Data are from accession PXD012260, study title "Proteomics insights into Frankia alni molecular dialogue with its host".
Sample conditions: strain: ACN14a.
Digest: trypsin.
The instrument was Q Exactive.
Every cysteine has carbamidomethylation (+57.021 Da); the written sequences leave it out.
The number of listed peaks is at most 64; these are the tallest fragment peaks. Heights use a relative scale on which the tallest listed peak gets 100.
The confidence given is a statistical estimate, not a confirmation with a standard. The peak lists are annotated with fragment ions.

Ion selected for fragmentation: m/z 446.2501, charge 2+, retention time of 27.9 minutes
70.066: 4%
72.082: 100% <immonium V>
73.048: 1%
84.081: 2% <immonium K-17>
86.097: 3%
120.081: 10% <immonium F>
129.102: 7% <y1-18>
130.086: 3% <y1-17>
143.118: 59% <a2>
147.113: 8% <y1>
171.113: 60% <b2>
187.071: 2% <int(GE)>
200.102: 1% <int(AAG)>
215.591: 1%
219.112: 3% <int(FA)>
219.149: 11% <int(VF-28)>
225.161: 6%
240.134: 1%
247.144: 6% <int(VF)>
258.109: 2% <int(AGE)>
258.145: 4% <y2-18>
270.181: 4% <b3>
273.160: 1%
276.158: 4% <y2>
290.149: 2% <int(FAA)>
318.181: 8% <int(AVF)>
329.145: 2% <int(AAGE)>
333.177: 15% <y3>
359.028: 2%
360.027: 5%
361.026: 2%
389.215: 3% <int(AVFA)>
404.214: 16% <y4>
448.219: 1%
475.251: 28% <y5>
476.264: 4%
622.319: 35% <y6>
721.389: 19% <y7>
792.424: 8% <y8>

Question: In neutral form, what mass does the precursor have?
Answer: 890.486 Da = 2 × (m/z − 1.00728).

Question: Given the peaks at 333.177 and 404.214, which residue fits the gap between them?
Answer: The residue mass of alanine (A) is 71.037, which matches the gap of 71.037.

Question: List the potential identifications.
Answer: VAVFAAGEK [high, 99%]